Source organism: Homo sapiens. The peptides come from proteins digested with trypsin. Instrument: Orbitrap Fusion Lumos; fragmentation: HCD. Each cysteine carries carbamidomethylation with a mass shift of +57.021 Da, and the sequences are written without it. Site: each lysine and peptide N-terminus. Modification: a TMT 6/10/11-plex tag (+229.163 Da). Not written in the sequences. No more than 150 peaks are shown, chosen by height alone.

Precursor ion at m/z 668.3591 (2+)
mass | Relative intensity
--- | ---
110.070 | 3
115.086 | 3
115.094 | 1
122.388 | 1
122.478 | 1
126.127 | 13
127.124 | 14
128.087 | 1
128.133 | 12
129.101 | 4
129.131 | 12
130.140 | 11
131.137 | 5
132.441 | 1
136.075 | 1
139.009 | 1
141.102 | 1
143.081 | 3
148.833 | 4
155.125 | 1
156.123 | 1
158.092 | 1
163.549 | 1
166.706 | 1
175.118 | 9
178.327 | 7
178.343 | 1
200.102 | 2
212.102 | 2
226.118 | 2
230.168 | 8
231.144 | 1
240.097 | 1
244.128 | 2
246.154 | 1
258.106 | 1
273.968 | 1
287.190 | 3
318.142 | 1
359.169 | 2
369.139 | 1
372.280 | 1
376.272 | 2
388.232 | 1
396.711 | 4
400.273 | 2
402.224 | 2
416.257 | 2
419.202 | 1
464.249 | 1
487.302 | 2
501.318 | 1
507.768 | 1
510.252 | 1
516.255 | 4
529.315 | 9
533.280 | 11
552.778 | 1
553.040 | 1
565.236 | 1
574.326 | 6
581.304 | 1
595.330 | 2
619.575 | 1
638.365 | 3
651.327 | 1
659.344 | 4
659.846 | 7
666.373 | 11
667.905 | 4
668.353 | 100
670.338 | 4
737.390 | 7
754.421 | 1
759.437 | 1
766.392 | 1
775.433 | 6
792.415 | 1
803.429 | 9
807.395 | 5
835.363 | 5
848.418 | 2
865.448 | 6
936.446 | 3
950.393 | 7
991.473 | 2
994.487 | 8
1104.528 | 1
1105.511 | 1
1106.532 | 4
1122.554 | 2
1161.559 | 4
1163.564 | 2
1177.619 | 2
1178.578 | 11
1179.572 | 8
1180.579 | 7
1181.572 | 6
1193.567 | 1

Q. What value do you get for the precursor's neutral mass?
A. The m/z less the proton mass (1.00728), all multiplied by 2, is 1334.704 Da.

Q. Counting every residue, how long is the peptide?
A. Peptide length = 9 residues.

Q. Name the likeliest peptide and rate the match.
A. GIEHHPNFR
ID confidence: 0.99
Not ruled out: nothing close

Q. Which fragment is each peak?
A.
  110.07 Imm-H
  126.13 reporter ion
  127.12 reporter ion
  128.13 reporter ion
  129.13 reporter ion
  130.14 reporter ion
  131.14 reporter ion
  158.09 y1-NH3
  175.12 y1
  230.17 whole tag
  287.19 b1
  359.17 int PNF
  372.28 a2
  400.27 b2
  402.22 b5++
  419.20 y3-NH3
  501.32 a3
  507.77 b7++
  516.26 y4-NH3
  529.32 b3
  533.28 y4
  581.30 b8++
  659.34 prec-H2O++
  659.85 prec-NH3++
  666.37 b4
  668.35 prec++
  670.34 y5
  775.43 a5
  803.43 b5
  807.40 y6
  936.45 y7

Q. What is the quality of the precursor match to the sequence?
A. Taking 668.3596 as the calculated m/z, the error equals -0.8 ppm.

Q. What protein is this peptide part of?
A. Bifunctional UDP-N-acetylglucosamine 2-epimerase/N-acetylmannosamine kinase (GNE, Q9Y223), residues 269 to 277.